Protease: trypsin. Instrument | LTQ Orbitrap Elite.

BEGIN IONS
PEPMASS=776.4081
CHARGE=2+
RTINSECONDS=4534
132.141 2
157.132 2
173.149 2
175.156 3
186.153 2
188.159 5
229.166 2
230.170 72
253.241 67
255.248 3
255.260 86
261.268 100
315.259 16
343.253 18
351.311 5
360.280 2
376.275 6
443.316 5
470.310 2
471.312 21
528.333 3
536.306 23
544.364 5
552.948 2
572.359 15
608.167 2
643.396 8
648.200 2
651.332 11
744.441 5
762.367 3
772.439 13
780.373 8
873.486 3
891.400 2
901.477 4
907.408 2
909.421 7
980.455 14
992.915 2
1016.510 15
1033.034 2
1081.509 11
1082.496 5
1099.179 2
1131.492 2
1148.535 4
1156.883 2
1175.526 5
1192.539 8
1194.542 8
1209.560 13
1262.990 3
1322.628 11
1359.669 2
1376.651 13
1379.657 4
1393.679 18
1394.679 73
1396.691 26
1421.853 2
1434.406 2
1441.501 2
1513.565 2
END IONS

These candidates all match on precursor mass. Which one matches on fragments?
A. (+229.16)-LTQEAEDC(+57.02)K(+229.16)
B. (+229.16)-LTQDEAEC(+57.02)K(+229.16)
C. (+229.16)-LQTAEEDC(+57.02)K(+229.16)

C, which is (+229.16)-LQTAEEDC(+57.02)K(+229.16). Matches (b and y ions) = 11 for A, 7 for B and 15 for C.

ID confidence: 0.99
Fragment ions:
230.170 → intact tag
536.306 → y2
471.312 → b2
343.253 → b1
315.259 → a1
572.359 → b3
1016.510 → b7
980.455 → y6
1209.560 → y8
772.439 → b5
1081.509 → y7
651.332 → y3
643.396 → b4
780.373 → y4
1192.539 → y8-17
909.421 → y5
376.275 → y1
443.316 → a2
544.364 → a3
744.441 → a5
901.477 → b6
873.486 → a6
762.367 → y4-18
891.400 → y5-18